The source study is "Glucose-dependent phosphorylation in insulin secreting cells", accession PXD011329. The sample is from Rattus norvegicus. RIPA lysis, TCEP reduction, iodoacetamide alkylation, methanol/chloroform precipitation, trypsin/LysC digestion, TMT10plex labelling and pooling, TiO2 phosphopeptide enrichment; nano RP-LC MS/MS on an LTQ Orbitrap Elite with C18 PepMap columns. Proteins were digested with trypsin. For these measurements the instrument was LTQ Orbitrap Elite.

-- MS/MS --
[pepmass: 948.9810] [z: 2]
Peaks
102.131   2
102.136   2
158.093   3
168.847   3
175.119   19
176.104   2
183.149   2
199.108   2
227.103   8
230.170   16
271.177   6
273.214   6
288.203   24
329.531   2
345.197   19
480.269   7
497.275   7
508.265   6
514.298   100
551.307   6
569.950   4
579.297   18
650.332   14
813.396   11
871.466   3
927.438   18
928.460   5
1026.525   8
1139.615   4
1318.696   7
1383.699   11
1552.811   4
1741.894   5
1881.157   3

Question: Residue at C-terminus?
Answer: Residue: arginine (R).

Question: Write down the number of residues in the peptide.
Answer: It contains 14 residues.

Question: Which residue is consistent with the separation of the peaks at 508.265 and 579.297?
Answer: Between the peaks lies a gap of 71.032, matching alanine (A), for which the residue mass is 71.037.

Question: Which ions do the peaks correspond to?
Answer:
mz,ion
514.298,y(4)
288.203,y(2)
175.119,y(1)
345.197,b(1)
579.297,b(3)
927.438,b(6)
230.170,tag ion
650.332,b(4)
813.396,b(5)
227.103,int(PE)
497.275,y(4)-NH3
480.269,a(2)
551.307,a(3)
508.265,b(2)
271.177,y(2)-NH3
158.093,y(1)-NH3
199.108,int(PE-CO)

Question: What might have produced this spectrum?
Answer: (+229.16)-DYAAYNVLEDPELR
Match confidence: almost certain

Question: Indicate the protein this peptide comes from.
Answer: Glutaredoxin-related protein 5, mitochondrial (Glrx5, D4ADD7), residues 142 to 155.